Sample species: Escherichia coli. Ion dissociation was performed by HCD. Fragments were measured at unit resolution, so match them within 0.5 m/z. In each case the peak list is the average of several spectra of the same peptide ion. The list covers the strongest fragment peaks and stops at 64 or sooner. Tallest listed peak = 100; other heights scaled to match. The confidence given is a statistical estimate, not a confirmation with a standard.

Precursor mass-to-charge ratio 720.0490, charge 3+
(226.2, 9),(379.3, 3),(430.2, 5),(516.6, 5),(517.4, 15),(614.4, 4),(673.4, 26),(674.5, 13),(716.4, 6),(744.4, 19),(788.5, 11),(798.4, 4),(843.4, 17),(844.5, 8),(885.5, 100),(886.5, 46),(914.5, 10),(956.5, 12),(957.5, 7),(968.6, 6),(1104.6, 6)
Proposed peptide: VLPQGFGSGLVAM(ox)PDGVLQTR (0.90)
Modified residues: oxidation on M13
Chemical formula: C95H156N26O29S
Calculated mass: 2157.1252 Da
Intensity explained: 78%
From protein: UPF0098 protein YbhB (ybhB, P12994)
Organism: Escherichia coli
What each peak is:
(226.2, 9) [?],(379.3, 3) [?],(430.2, 5) [?],(516.6, 5) [?],(517.4, 15) [y4],(614.4, 4) [a6],(673.4, 26) [y6],(674.5, 13) [y6 iso1],(716.4, 6) [?],(744.4, 19) [?],(788.5, 11) [y7],(798.4, 4) [?],(843.4, 17) [b9],(844.5, 8) [b9 iso1],(885.5, 100) [y8],(886.5, 46) [y8 iso1],(914.5, 10) [?],(956.5, 12) [b10],(957.5, 7) [b10 iso1],(968.6, 6) [?],(1104.6, 6) [?]